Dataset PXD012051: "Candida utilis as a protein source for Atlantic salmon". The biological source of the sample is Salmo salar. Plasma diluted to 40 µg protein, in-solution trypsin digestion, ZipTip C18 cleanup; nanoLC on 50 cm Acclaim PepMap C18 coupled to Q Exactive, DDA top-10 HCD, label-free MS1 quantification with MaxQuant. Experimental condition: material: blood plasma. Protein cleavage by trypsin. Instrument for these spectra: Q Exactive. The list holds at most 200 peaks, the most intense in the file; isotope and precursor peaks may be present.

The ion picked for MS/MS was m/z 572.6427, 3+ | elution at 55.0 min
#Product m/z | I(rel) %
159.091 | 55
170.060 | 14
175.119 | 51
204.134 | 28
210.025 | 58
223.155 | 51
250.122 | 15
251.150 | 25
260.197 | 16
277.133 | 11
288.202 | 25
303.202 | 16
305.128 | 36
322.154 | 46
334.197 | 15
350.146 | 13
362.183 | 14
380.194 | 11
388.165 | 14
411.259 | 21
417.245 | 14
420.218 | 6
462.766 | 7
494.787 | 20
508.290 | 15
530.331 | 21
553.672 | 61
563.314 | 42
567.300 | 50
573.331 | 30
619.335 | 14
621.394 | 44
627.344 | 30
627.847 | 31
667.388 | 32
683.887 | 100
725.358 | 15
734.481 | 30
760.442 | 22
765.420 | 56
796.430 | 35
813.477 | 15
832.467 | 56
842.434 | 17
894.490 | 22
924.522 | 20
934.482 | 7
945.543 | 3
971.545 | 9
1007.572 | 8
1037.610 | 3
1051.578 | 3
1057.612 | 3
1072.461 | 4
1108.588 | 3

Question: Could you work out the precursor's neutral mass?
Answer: Evaluating 3 × (m/z − 1.00728) gives 1714.906 Da.

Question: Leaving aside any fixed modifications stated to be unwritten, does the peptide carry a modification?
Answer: No, none to report.

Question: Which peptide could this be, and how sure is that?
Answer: WYLQHRPQVGYIR, 99%

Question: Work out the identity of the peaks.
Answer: 175.119 -> y1 | 288.202 -> y2 | 508.290 -> y4 | 832.467 -> y7 | 494.787 -> y8^2 | 563.314 -> y9^2 | 627.344 -> y10^2 | 683.887 -> y11^2 | 765.420 -> y12^2 | 350.146 -> b2 | 971.545 -> y8-NH3 | 1108.588 -> y9-NH3 | 322.154 -> a2 | 159.091 -> Imm-W | 627.847 -> y10^2 13C

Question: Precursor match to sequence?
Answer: theoretical_mz=572.6425; error=+0.4 ppm.

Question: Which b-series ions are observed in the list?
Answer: b2.